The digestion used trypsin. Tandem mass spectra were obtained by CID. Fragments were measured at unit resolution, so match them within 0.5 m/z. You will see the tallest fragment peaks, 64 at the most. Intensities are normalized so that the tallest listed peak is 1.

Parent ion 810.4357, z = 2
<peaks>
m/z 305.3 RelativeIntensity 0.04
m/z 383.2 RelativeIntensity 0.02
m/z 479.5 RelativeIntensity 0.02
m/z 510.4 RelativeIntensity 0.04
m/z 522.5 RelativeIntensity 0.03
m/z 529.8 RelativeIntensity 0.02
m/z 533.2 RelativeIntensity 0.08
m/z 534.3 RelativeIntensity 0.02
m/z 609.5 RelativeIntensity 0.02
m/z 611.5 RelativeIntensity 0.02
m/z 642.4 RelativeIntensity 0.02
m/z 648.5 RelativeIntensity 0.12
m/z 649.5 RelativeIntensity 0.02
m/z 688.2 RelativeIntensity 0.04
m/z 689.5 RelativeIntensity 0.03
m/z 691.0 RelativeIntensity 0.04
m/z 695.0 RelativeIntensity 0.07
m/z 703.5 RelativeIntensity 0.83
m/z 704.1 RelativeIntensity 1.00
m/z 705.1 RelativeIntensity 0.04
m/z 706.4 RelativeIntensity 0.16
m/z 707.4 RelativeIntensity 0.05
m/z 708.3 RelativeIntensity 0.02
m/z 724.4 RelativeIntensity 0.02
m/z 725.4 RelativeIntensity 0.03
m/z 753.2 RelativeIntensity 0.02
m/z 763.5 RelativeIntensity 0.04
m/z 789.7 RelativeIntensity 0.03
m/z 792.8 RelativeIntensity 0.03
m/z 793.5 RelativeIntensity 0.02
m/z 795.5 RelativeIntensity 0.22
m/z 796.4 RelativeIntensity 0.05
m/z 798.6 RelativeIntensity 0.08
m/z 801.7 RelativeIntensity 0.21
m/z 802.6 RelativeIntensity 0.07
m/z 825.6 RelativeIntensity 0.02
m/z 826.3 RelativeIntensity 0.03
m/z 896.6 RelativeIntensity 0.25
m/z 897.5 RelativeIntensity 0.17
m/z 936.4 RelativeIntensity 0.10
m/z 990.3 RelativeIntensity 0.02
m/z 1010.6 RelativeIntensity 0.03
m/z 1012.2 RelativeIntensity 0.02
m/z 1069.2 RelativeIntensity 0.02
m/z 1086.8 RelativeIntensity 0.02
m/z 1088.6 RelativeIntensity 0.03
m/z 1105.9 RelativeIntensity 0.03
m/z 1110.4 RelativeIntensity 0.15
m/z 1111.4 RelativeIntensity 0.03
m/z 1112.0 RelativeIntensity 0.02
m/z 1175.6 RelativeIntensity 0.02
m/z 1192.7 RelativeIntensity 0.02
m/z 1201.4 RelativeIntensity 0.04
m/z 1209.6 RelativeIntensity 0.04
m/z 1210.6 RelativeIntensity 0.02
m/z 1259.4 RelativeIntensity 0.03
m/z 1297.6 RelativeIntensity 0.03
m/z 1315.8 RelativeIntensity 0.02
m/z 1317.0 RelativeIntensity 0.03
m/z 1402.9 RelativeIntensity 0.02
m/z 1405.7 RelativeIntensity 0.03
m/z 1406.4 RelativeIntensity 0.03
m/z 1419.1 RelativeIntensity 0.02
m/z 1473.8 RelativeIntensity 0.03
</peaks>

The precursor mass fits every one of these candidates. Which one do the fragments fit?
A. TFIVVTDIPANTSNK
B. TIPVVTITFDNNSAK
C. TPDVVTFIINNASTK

TIPVVTITFDNNSAK, candidate B. Matches among the b and y ions: 1 for A, 17 for B and 1 for C.

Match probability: 99%
Ion assignments: 305.3: y3, 510.4: b5, 533.2: y5, 534.3: y5 isotope, 611.5: b6, 648.5: y6, 649.5: y6 isotope, 703.5: y13^2+, 706.4: b7-H2O, 707.4: b7-H2O isotope, 724.4: b7, 795.5: y7, 796.4: y7 isotope, 801.7: precursor-H2O^2+, 825.6: b8, 896.6: y8, 897.5: y8 isotope, 1110.4: y10, 1111.4: y10 isotope, 1209.6: y11, 1210.6: y11 isotope, 1297.6: b12-H2O, 1315.8: b12, 1402.9: b13, 1405.7: y13, 1473.8: b14